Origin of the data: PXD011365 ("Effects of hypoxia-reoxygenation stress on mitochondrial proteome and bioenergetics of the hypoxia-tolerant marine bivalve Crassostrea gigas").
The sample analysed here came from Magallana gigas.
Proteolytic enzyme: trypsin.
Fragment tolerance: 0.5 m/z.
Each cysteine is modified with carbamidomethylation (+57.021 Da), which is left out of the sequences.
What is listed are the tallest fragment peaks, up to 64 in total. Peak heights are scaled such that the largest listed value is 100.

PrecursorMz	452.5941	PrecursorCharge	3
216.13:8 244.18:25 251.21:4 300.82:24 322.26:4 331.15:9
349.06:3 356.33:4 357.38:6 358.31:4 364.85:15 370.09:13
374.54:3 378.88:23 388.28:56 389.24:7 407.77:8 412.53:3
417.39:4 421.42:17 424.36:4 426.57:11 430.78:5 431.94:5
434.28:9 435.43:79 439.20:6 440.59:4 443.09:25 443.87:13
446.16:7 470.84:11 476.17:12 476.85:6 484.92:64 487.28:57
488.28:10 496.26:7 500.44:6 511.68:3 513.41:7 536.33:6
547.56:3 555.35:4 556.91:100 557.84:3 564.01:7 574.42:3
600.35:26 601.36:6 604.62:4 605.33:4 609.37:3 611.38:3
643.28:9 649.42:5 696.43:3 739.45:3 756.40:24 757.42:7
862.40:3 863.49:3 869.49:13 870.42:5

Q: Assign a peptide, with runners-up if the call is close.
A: {"DNKVWLLVGSPK": "99%"}

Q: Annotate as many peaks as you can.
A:
244.18  y2
331.15  y3
388.28  y4
487.28  y5
600.35  y6
300.82  y6++
357.38  y7++
564.01  y10++
643.28  b5
756.40  b6
378.88  b6++
869.49  b7
435.43  b7++
484.92  b8++
513.41  b9++
556.91  b10++
605.33  b11++
439.20  b4-H2O
389.24  y4 isotope
488.28  y5 isotope
601.36  y6 isotope
757.42  b6 isotope
870.42  b7 isotope

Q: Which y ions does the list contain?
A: y2, y3, y4, y5, y6, y7 and y10.

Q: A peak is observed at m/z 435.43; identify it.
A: m/z 435.43, ion b7++, the first 7 residues (DNKVWLL), charge 2+.

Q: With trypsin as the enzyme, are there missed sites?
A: After K3; 1 in total.

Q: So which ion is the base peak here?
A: At m/z 556.91: b10++, corresponding to the first 10 residues (DNKVWLLVGS), charge 2+.